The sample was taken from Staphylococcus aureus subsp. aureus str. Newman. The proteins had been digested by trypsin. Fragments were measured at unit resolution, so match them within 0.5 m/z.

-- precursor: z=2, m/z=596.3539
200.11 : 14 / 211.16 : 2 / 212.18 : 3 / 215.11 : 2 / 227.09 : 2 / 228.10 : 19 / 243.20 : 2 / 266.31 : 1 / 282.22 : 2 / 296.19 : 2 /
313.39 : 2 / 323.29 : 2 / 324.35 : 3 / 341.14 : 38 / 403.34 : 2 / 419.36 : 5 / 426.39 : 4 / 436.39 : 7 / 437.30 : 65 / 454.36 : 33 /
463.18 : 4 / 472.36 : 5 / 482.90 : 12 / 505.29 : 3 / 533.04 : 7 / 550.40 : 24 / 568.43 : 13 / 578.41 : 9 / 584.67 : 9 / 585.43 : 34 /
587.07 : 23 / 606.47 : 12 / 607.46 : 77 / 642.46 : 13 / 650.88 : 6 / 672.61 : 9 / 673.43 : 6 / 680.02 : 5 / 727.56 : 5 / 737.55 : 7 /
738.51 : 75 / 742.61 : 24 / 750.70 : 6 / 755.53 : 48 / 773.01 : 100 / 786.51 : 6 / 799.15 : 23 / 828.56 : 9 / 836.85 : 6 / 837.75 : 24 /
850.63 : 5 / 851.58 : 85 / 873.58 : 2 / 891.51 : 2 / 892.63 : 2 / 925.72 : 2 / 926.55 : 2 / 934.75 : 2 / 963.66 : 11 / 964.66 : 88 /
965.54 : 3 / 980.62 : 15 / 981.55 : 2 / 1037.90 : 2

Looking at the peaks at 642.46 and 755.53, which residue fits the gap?
Subtraction gives 113.07, which matches the residue mass of leucine or isoleucine (L/I) (113.08).

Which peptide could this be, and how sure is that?
NIILMGLPGAGK(+8.01) 99%

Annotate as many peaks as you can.
- a2, 200.11
- b2-17, 211.16
- y2, 212.18
- b2, 228.10
- b3-17, 324.35
- b3, 341.14
- y5-18, 419.36
- b4-18, 436.39
- y5, 437.30
- b4, 454.36
- y10^2+, 482.90
- y6, 550.40
- b5-17, 568.43
- b5, 585.43
- y7, 607.46
- b6, 642.46
- a7, 727.56
- b7-18, 737.55
- y8, 738.51
- b7, 755.53
- y9, 851.58
- b9-18, 891.51
- b9-17, 892.63
- b10-17, 963.66
- y10, 964.66
- y10 isotope, 965.54
- b10, 980.62
- b10 isotope, 981.55